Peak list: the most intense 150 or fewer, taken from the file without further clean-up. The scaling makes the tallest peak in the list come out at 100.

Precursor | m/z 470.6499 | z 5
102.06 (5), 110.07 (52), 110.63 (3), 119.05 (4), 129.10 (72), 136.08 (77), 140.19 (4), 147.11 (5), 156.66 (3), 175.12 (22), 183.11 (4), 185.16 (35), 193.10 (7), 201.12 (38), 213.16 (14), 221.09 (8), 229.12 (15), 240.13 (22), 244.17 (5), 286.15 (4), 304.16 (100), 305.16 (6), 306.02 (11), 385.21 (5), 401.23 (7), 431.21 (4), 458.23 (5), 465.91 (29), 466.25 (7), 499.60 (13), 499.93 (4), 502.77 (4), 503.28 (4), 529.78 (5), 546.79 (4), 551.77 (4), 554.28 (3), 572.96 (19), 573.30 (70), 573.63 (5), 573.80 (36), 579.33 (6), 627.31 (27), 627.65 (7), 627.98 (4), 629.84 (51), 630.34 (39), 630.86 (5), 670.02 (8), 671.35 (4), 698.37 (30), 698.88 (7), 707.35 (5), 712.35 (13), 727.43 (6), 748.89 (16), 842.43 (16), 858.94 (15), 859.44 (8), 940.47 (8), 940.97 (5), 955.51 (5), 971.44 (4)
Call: IVEKYGYTHLSAGELLRDER [secure, 99%]
Elemental formula: C104H165N29O33
Bond coverage: 12 of 19
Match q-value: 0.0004
Organism: Homo sapiens
Observed mass: 2348.213 Da
Residues the ladder does not order: I1-V2, G6-Y7, A12-E14, L15-D18
Peaks accounted for:
102.06,E immonium
110.07,H immonium
136.08,Y immonium
175.12,y1
183.11,int LS-H2O
185.16,a2
193.10,int YG-CO
201.12,int LS
213.16,b2
221.09,int YG
229.12,int VE
304.16,y2
305.16,y2 13C
401.23,y6^2
465.91,y12^3
466.25,y12^3 13C
499.60,y13^3
499.93,y13^3 13C
529.78,y9^2
572.96,y15^3
573.30,y10^2
573.80,y10^2 13C
627.31,y16^3
627.65,y16^3 13C
627.98,y16^3 13C2
629.84,y11^2
630.34,y11^2 13C
670.02,y17^3
671.35,y5-NH3
698.37,y12^2
748.89,y13^2
858.94,y15^2
859.44,y15^2 13C
940.47,y16^2
940.97,y16^2 13C

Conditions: The sample was sourced from Homo sapiens. Sample conditions: run type: fraction series; material: kidney cortex biopsy, pooled; fraction: gel slice 20. Protein digestion was performed with trypsin. The measurements were made on Q Exactive HF.